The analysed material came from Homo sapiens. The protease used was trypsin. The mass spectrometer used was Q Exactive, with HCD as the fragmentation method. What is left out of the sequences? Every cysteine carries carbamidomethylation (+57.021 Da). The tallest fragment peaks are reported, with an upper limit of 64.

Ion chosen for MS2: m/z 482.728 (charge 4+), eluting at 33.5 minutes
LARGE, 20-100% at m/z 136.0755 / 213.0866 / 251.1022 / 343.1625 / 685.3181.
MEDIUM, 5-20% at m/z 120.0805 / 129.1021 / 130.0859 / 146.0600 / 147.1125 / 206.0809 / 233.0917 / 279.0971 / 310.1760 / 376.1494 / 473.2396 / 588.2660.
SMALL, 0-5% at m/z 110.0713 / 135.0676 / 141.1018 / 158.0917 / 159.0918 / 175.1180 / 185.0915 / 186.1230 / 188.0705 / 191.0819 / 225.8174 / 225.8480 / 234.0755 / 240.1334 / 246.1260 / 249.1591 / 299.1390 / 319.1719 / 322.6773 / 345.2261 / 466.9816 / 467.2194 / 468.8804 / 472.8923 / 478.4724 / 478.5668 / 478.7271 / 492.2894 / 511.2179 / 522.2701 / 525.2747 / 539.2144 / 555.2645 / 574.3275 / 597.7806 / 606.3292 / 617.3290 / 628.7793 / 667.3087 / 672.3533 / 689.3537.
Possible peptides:
* KPGQNFM[Oxidation]CLWQSCKK	very likely, 90%
Modified residues: oxidation on M7 | Molecular formula: C83H130N24O23S3 | Calculated monoisotopic mass: 1926.8903 Da | Intensity explained: 11% | Backbone bonds with an ion: 5 of 14 | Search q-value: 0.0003 | Measured neutral mass: 1926.883 Da
Fragment annotation: y1-H2O at 129.10 | y1 at 147.11 | imm. F at 120.08 | y1-NH3 at 130.09 | y8^2+ at 555.26 | y9^2+ at 628.78 | imm. W at 159.09 | precursor-NH3^4+ 13C at 478.73 | precursor-NH3^4+ at 478.47 | b6 at 672.35 | b5 at 525.27 | y4 at 522.27